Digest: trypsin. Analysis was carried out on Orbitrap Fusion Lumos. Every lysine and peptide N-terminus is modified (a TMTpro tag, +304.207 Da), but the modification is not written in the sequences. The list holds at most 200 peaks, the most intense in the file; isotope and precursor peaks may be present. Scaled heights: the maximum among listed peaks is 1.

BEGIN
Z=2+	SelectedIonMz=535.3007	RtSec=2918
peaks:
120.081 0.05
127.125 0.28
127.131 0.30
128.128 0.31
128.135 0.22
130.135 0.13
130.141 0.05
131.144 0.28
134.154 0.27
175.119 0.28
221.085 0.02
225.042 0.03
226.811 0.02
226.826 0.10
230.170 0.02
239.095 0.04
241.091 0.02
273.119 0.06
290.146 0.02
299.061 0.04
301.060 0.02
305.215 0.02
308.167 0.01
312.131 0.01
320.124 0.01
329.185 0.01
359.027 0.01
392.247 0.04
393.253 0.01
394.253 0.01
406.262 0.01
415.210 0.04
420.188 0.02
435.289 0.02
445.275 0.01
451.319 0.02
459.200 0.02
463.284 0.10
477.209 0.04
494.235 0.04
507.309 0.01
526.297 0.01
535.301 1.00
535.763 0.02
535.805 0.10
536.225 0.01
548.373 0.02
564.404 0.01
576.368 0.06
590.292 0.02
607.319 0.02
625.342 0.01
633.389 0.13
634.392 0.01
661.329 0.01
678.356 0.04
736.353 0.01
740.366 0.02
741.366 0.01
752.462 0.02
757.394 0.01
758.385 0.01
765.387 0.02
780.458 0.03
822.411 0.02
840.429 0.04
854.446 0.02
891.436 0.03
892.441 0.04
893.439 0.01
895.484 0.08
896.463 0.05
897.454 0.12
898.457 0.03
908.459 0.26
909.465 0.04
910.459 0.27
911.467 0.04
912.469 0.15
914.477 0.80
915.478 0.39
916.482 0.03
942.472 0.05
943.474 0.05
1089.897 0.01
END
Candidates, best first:
- SAIGFDR (confidence 99%)
Modified residues: only the fixed ones
Elemental formula: C41[13C]7H77N11[15N]2O14
Calculated mass: 1068.5888 Da
Explained intensity: 58%
Measured neutral mass: 1068.587 Da
Order taken from the database: none
Peak annotations: y1+ = 175.119; y2+ = 290.146; y4+ = 494.235; y5+ = 607.319; y6+ = 678.356; b1+ = 392.247; b2+ = 463.284; b3+ = 576.368; b4+ = 633.389; b5+ = 780.458; b6+ = 895.484; y2-NH3+ = 273.119; y3-NH3+ = 420.188; y4-NH3+ = 477.209; y5-NH3+ = 590.292; y6-NH3+ = 661.329; b2-H2O+ = 445.275; a2+ = 435.289; a3+ = 548.373; a5+ = 752.462; precursor-H2O++ = 526.297; precursor++ = 535.301; internal GFD = 320.124; Imm-F = 120.081; whole tag = 305.215; reporter = 127.125; reporter = 127.131; reporter = 128.128; reporter = 128.135; reporter = 130.135; reporter = 130.141; reporter = 131.144; reporter = 134.154; b1+ isotope = 393.253; precursor++ isotope = 535.805; b4+ isotope = 634.392